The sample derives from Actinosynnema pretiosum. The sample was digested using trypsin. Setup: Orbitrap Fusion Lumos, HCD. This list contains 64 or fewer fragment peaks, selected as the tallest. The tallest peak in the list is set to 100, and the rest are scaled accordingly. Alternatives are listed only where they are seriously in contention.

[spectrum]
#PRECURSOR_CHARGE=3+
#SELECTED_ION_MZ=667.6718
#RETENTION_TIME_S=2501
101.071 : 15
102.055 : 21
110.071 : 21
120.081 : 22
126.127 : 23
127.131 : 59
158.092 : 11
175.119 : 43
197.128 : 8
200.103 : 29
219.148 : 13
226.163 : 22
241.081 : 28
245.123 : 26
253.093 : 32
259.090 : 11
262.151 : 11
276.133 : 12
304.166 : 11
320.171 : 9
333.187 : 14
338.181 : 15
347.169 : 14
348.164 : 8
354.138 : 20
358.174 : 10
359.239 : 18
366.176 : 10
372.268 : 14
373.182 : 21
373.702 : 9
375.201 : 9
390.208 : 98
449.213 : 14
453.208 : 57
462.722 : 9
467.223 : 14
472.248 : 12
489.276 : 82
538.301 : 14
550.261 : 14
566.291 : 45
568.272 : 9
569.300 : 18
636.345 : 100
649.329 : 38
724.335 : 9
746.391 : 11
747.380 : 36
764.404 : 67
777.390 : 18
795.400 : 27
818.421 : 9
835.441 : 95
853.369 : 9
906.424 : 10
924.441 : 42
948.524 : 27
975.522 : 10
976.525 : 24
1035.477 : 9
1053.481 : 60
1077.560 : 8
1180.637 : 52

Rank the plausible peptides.
VTHDLTQEEIAQFVGASR
Confidence: very strong

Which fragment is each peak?
imm. Q: 101.071
imm. E: 102.055
imm. H: 110.071
imm. F: 120.081
y1-NH3: 158.092
y1: 175.119
int(AQ): 200.103
int(EE-H2O): 241.081
y2-NH3: 245.123
int(HD): 253.093
int(EE): 259.090
y2: 262.151
int(QF): 276.133
int(FVG): 304.166
b3-H2O: 320.171
y3: 333.187
b3: 338.181
int(AQF): 347.169
int(THD): 354.138
int(HDL): 366.176
y4-NH3: 373.182
y7-H2O++: 373.702
int(QFV): 375.201
y4: 390.208
b4: 453.208
b8++: 462.722
int(THDL): 467.223
y5-NH3: 472.248
y5: 489.276
a5: 538.301
b5: 566.291
y6: 636.345
b6-H2O: 649.329
y7-H2O: 746.391
y7-NH3: 747.380
y7: 764.404
b7-H2O: 777.390
b7: 795.400
y8-NH3: 818.421
y8: 835.441
b8-H2O: 906.424
b8: 924.441
y9: 948.524
b9-H2O: 1035.477
b9: 1053.481
y10: 1077.560

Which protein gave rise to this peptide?
CRP-like cAMP-activated global transcriptional regulator (KCV87_19255, A0AA45R1H1), residues 171 to 188.

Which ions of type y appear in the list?
y1, y2, y3, y4, y5, y6, y7, y8, y9 and y10.

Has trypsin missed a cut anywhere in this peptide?
None present.